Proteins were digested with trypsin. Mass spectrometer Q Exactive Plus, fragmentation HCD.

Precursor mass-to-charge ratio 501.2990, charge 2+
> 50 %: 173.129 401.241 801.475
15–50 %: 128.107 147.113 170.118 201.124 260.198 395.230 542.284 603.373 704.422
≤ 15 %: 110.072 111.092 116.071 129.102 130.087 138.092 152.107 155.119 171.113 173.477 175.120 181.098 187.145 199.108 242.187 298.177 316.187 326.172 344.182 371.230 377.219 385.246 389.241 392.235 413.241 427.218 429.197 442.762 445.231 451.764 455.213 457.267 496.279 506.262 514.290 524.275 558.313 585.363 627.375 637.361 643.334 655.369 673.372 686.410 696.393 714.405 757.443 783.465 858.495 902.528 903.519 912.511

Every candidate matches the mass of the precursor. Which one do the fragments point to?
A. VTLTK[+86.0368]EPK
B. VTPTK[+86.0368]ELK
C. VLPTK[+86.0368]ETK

(B)

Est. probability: 0.90
Fragment assignments: 129.102 (y1-H2O) | 130.087 (y1-NH3) | 147.113 (y1) | 171.113 (internal TP-CO) | 173.129 (a2) | 181.098 (internal TP-H2O) | 199.108 (internal TP) | 201.124 (b2) | 242.187 (y2-H2O) | 260.198 (y2) | 298.177 (b3) | 316.187 (internal TK[+86.0368]) | 326.172 (internal K[+86.0368]E-H2O) | 344.182 (internal K[+86.0368]E) | 371.230 (y3-H2O) | 389.241 (y3) | 392.235 (y6-H2O²⁺) | 395.230 (internal PTK[+86.0368]-H2O) | 401.241 (y6²⁺) | 413.241 (internal PTK[+86.0368]) | 427.218 (internal TK[+86.0368]E-H2O) | 442.762 (y7-H2O²⁺) | 445.231 (internal TK[+86.0368]E) | 451.764 (y7²⁺) | 457.267 (internal K[+86.0368]EL) | 514.290 (internal TPTK[+86.0368]) | 542.284 (internal PTK[+86.0368]E) | 558.313 (internal TK[+86.0368]EL) | 585.363 (y4-H2O) | 603.373 (y4) | 655.369 (internal PTK[+86.0368]EL) | 686.410 (y5-H2O) | 704.422 (y5) | 783.465 (y6-H2O) | 801.475 (y6) | 902.528 (y7)